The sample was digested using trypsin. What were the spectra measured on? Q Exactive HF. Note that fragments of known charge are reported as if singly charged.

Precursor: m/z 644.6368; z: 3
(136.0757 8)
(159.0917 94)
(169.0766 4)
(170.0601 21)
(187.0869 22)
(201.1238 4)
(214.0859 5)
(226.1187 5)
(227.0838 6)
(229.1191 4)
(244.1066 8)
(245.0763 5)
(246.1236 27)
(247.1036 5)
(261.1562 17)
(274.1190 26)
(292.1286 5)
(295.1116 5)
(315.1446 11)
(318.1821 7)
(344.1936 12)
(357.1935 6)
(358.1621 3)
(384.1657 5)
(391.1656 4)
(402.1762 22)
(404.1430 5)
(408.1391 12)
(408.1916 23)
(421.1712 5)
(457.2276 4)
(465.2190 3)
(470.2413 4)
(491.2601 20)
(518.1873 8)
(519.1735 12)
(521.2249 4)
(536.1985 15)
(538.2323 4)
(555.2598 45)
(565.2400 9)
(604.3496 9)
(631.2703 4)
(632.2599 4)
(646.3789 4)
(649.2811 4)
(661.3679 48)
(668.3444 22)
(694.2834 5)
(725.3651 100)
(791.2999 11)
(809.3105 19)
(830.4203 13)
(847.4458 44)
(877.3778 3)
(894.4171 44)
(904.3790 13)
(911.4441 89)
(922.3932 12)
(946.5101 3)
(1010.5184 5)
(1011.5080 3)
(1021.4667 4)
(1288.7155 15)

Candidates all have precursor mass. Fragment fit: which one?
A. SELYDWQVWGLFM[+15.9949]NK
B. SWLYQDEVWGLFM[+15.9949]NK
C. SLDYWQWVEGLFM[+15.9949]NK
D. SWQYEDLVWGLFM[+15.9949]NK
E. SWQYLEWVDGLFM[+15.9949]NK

Option: D; peptide: SWQYEDLVWGLFM[+15.9949]NK.

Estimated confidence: 99%
Annotated peaks: 136.0757 (imm(Y)), 159.0917 (imm(W)), 201.1238 (internal DL-CO), 229.1191 (internal DL), 244.1066 (internal WG), 245.0763 (internal ED), 246.1236 (a2), 261.1562 (y2), 274.1190 (b2), 292.1286 (internal QY), 295.1116 (internal FM[+15.9949]), 315.1446 (internal WQ), 318.1821 (internal GLF), 344.1936 (y3-CH4SO), 357.1935 (internal WGL), 358.1621 (internal EDL), 384.1657 (b3-H2O), 391.1656 (y3-NH3), 402.1762 (b3), 408.1391 (internal YED), 408.1916 (y3), 421.1712 (internal QYE), 457.2276 (internal EDLV), 465.2190 (internal GLFM[+15.9949]), 491.2601 (y4-CH4SO), 521.2249 (internal YEDL), 536.1985 (internal QYED), 538.2323 (y4-NH3), 555.2598 (y4), 565.2400 (b4), 604.3496 (y5-CH4SO), 661.3679 (y6-CH4SO), 668.3444 (y5), 694.2834 (b5), 725.3651 (y6), 791.2999 (b6-H2O), 809.3105 (b6), 847.4458 (y7-CH4SO), 894.4171 (y7-NH3), 904.3790 (b7-H2O), 911.4441 (y7), 922.3932 (b7), 946.5101 (y8-CH4SO), 1010.5184 (y8), 1021.4667 (b8)